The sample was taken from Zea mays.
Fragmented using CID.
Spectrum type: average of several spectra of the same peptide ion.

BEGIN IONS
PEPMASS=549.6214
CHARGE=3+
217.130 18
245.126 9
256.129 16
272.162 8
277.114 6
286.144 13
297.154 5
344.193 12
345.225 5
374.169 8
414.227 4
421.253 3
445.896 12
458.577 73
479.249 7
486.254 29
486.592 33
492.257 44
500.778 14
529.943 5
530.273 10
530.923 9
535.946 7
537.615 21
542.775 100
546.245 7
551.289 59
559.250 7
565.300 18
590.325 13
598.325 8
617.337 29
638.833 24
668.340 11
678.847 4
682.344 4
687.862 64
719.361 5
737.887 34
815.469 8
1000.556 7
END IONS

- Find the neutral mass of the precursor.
  From (m/z − 1.00728) × 3 we get 1645.842 Da.

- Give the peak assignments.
  256.129 b3-H2O, 344.193 y7 2+, 345.225 y3, 374.169 internal PFE, 458.577 y13 3+, 492.257 y10-NH3 2+, 500.778 y10 2+, 559.250 internal PFEGQ, 565.300 y11 2+, 590.325 y6, 638.833 y12 2+, 678.847 y13-NH3 2+, 737.887 y14 2+, 815.469 y8, 1000.556 y10

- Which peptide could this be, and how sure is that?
  ATTPFEGQKPGTSGLR
Probability correct: 99%